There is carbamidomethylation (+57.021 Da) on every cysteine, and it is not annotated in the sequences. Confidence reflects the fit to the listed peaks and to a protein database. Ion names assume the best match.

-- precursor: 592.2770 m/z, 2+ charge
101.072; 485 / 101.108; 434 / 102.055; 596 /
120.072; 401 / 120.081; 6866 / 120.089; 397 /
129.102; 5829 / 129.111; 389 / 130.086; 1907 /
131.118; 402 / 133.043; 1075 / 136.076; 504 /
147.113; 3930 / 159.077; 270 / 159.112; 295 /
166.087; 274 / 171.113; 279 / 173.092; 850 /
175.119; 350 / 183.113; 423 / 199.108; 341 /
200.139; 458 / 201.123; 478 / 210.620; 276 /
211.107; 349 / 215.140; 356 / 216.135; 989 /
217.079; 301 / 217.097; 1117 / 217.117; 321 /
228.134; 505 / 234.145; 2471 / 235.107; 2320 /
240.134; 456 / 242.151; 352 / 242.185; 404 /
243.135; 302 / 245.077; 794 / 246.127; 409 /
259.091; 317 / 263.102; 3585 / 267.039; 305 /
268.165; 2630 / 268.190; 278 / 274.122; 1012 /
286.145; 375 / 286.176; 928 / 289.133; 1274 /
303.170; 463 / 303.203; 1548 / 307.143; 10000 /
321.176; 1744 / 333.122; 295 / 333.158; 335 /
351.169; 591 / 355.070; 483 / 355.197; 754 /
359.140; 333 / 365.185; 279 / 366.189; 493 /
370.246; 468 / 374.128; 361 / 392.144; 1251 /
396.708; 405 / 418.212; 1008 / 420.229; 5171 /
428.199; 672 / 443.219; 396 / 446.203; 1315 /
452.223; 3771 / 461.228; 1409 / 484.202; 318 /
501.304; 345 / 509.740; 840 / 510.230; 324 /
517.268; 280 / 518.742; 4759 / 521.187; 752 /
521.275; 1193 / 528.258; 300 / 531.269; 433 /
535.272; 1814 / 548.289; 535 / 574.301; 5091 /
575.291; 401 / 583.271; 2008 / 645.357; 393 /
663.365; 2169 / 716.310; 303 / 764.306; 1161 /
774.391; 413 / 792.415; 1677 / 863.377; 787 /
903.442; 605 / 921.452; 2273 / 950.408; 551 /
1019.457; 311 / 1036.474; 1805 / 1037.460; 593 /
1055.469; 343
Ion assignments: y1 at 147.113, y2 at 234.145, y3 at 321.176, y5 at 535.272, y6 at 663.365, y7 at 792.415, y7(2+) at 396.708, y8 at 921.452, y8(2+) at 461.228, y9 at 1036.474, y9(2+) at 518.742, b2 at 263.102, b3 at 392.144, b4 at 521.187, b6 at 764.306, b7 at 863.377, b8 at 950.408, y1-H2O at 129.102, y1-NH3 at 130.086, y2-H2O at 216.135, y2-NH3 at 217.117, y3-H2O at 303.170, y6-H2O at 645.357, y7-H2O at 774.391, y8-H2O at 903.442, y8-H2O(2+) at 452.223, y9-NH3 at 1019.457, y9-H2O(2+) at 509.740, y9-NH3(2+) at 510.230, a2 at 235.107, p-H2O(2+) at 583.271, DE-CO internal at 217.079, DE internal at 245.077, EE internal at 259.091, Imm-K at 101.108, Imm-E at 102.055, Imm-F at 120.081
Match: FDEEKDVSSK
Conf.: secure
Formula: C50H78N12O21
Theoretical neutral mass: 1182.5404 Da
Backbone bonds with an ion: 9 of 9
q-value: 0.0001
Protein: Uncharacterized protein (AXG93_1881s1240, A0A176W5B2)
Protein positions: 1511-1520
Species: Marchantia polymorpha

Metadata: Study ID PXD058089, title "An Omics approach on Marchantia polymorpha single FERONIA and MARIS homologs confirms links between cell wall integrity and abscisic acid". Organism(s): Marchantia polymorpha. The study compares Marchantia polymorpha knock-down mutants of the FERONIA homolog (Mpfer-1) and the MARIS homolog (Mpmri-1) with wild-type Tak-1 and Tak-2 by transcriptomics and proteomics. It asks how these cell wall integrity components regulate defense and abscisic acid responses. Sample conditions: run type: fraction series; material: thallus with rhizoids; pooled conditions: Tak-1, Tak-2, Mpfer-1, Mpmri-1; extract: strong cation exchange fractionation; fraction: SCX fraction 5. The peptides result from digestion with trypsin. Acquisition details: instrument Q Exactive Plus, fragmentation HCD.